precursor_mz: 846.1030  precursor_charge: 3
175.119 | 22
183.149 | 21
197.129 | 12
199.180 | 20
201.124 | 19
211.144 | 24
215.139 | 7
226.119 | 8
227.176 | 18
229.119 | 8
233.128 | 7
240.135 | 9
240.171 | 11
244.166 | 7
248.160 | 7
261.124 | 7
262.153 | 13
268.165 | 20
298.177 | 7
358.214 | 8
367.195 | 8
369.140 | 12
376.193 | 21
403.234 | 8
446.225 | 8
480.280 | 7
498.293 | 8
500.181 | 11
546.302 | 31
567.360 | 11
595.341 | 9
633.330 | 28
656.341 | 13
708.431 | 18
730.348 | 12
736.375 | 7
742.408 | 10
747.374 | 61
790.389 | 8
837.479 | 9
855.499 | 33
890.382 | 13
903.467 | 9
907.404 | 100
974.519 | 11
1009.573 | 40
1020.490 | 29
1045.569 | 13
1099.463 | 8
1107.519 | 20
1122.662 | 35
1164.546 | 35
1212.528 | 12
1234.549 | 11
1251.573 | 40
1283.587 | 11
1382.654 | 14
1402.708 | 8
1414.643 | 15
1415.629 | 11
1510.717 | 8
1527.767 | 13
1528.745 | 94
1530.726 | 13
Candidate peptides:
1) LPLSSPIFPGLYSGSLC[Carbamidomethyl]NSGLNSR	99%
Formula: C112H178N30O35S
Calculated mass: 2535.2792 Da
Source protein: AT-rich interactive domain-containing protein 5B (ARID5B, Q14865)
Position in protein: 1071-1094
Organism: Homo sapiens
Order taken from the database: L1-P2, L3-S5, P9-G10, G20-L21
Identified fragments: 175.119 [y1], 183.149 [a2], 201.124 [internal-LS], 211.144 [b2], 262.153 [y2], 268.165 [internal-PGL], 298.177 [internal-PLS], 358.214 [internal-PIF], 376.193 [y3], 480.280 [b5-H2O], 498.293 [b5], 546.302 [y5], 595.341 [b6], 633.330 [y6], 708.431 [b7], 730.348 [y7-NH3], 747.374 [y7], 837.479 [b8-H2O], 855.499 [b8], 890.382 [y8-NH3], 907.404 [y8], 1009.573 [b10], 1020.490 [y9], 1107.519 [y10], 1122.662 [b11], 1164.546 [y11], 1234.549 [y12-NH3], 1251.573 [y12], 1414.643 [y13], 1510.717 [y14-NH3]

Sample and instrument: This sample is of Homo sapiens origin. Sample details: material: cell line; strain: JHOS4. Peptides were generated by digestion with trypsin. The data were collected using HCD fragmentation.